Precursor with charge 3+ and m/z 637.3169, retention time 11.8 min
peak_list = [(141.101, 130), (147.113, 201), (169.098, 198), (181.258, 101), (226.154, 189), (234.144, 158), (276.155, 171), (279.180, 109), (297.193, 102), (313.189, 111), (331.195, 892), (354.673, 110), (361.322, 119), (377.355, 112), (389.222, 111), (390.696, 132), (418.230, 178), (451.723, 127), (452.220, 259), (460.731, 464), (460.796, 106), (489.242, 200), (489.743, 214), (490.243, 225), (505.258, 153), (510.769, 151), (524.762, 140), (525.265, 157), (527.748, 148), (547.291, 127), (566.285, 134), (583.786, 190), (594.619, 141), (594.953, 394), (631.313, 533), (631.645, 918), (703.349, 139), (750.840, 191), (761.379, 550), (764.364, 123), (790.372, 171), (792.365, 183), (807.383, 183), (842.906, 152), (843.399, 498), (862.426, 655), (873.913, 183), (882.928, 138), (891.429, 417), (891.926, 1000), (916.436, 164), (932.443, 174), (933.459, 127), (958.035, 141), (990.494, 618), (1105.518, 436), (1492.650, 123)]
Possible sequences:
1. KPALGSNHDGATGAQSSPSK (very high, 99%)
PTMs: none
Matched intensity: 70%
Protein: FixW protein (GL50803_0023888, A8B3R0)
Residues: 28-47
Residues whose order the peaks leave open: G5-H8, G13-Q15
Fragment matches: 141.101 is internal-PA-CO | 147.113 is y(1) | 169.098 is internal-PA | 226.154 is b(2) | 234.144 is y(2) | 279.180 is b(3)-H2O | 297.193 is b(3) | 313.189 is y(3)-H2O | 331.195 is y(3) | 418.230 is y(4) | 451.723 is b(9)-H2O^2+ | 452.220 is b(9)-NH3^2+ | 460.731 is b(9)^2+ | 489.242 is b(10)^2+ | 489.743 is b(10)^2+ isotope | 490.243 is b(10)^2+ 2nd isotope | 505.258 is y(5) | 524.762 is b(11)^2+ | 525.265 is b(11)^2+ isotope | 566.285 is b(12)-H2O^2+ | 594.619 is y(19)^3+ | 631.313 is prec-H2O^3+ | 631.645 is prec-NH3^3+ | 703.349 is b(15)^2+ | 750.840 is y(16)^2+ | 761.379 is y(8) | 790.372 is b(17)^2+ | 807.383 is y(17)^2+ | 842.906 is y(18)^2+ | 862.426 is y(9) | 873.913 is b(19)-NH3^2+ | 882.928 is y(19)-NH3^2+ | 891.429 is y(19)^2+ | 916.436 is y(10)-NH3 | 933.459 is y(10) | 990.494 is y(11) | 1105.518 is y(12)

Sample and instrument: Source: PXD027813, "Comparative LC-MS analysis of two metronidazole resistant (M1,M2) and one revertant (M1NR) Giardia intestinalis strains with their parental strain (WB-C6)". The sample originates from Giardia lamblia ATCC 50803. Proteomic comparison of two UV-mutagenesis-derived, in vitro selected metronidazole-resistant Giardia intestinalis lines (M1, M2) and a spontaneous sensitive revertant (M1NR) with their parental line WB-C6, to find changes underlying metronidazole resistance. Four replicates per line were grown without metronidazole; M1 was also grown with 20 µM metronidazole. Conditions of this sample: material: trophozoite cells; medium: TYI-S-33; strain: WB-C6; genotype: parental, metronidazole sensitive. The proteins underwent trypsin digestion. Mass spectrometer: Q Exactive Plus. Fragmentation method: HCD.